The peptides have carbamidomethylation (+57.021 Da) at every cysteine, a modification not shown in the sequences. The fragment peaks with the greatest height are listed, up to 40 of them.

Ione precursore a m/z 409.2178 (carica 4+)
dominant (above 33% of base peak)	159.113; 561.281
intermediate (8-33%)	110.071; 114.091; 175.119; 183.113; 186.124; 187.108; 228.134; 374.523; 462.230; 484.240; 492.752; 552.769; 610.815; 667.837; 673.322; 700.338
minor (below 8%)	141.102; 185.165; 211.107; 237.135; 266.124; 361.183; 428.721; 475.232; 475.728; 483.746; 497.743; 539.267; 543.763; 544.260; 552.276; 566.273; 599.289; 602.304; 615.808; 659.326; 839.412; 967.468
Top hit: SVLNVHQRTHTGER 0.99
Modifications: none
Elemental formula: C67H112N26O22
Calculated mass: 1632.8444 Da
Mass error: -1.4 ppm
Intensity explained: 82%
Labelled peaks:
  110.071 H immonium
  159.113 a2
  175.119 y1
  187.108 b2
  228.134 int. LN
  237.135 int. VH
  266.124 int. HQ
  361.183 y3
  374.523 y9(3+)
  428.721 y7(2+)
  462.230 y4
  483.746 y8-18(2+)
  484.240 y8-17(2+)
  492.752 y8(2+)
  552.276 y9-18(2+)
  552.769 y9-17(2+)
  561.281 y9(2+)
  599.289 y5
  602.304 y10-17(2+)
  610.815 y10(2+)
  659.326 y11-17(2+)
  667.837 y11(2+)
  700.338 y6
  839.412 y7-17
  967.468 y8-17

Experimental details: Sample details: run type: standard. Frag. method: HCD. Material: synthetic peptides.